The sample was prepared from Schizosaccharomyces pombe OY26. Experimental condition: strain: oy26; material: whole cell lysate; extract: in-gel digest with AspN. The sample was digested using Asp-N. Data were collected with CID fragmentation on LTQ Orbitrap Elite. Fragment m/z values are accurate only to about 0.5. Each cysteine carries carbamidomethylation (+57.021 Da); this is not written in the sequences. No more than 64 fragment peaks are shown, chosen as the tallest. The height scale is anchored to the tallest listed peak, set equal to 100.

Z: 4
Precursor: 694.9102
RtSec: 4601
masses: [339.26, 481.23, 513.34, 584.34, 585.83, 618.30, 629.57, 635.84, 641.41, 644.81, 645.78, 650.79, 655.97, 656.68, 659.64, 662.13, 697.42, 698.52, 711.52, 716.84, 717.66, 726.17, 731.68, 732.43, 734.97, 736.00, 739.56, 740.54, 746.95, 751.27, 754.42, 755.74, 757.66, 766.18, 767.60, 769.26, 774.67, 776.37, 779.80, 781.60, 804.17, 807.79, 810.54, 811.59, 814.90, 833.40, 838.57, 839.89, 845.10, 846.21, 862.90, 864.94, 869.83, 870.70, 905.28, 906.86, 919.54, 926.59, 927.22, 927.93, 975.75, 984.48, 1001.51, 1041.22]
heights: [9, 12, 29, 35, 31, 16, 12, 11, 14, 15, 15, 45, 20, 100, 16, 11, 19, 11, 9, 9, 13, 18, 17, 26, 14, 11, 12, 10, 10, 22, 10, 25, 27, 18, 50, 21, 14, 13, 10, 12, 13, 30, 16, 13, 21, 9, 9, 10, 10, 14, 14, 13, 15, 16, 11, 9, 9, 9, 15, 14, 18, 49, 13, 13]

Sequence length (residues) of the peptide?
27 amino acid residues.

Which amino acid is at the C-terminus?
Lysine (K).

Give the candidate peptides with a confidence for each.
DKTKWGGKGVLKAVGNVNNIIAPAVVK
Confidence in the match: 99%

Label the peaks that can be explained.
513.34: y5, 584.34: y6, 585.83: b11 2+, 656.68: b19 3+, 697.42: y7, 734.97: b14 2+, 804.17: y16 2+, 810.54: y8, 927.22: b18 2+, 984.48: b19 2+